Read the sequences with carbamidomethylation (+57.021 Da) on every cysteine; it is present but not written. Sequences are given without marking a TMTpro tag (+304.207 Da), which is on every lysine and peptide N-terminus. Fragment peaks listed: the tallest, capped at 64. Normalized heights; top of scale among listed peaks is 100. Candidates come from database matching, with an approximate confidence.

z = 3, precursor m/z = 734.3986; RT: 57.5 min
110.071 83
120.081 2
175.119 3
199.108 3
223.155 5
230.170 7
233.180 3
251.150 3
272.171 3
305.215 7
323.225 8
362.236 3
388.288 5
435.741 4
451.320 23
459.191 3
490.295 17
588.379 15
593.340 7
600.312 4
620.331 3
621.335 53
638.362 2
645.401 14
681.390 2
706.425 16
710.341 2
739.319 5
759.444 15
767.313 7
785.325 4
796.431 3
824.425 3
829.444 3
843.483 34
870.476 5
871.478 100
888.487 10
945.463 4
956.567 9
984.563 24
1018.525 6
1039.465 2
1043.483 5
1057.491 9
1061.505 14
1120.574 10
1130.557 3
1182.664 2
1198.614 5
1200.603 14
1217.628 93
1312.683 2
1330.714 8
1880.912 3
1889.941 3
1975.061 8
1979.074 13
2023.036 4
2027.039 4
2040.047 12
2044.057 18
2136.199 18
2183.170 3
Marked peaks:
451.320: y1
588.379: y2
645.401: y3
759.444: y4
888.487: y5
1120.574: y7
1217.628: y8
1330.714: y9
362.236: b1
490.295: b2
621.335: b3
871.478: b5
984.563: b6
1182.664: b8
870.476: y5-18
435.741: y5-18^2
1200.603: y8-17
600.312: y8-18^2
593.340: a3
843.483: a5
956.567: a6
199.108: int. PT
223.155: int. LH-28
251.150: int. LH
459.191: int. PTME
110.071: Imm-H
305.215: cleaved tag
Match: GQMLHIPTMENGHK
Confidence: 99%
Chemical formula: C83[13C]14H159N23[15N]4O26S2
Theoretical neutral mass: 2200.1742 Da
Precursor mass error: -0.1 ppm
Bond coverage: 12 of 13
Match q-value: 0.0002
Precursor neutral mass: 2200.174 Da

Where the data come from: This one is from Rattus norvegicus. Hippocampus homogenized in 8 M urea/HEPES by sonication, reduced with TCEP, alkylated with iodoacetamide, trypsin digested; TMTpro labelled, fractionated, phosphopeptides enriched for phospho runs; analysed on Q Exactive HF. The proteins underwent trypsin digestion. Data were collected on Q Exactive HF.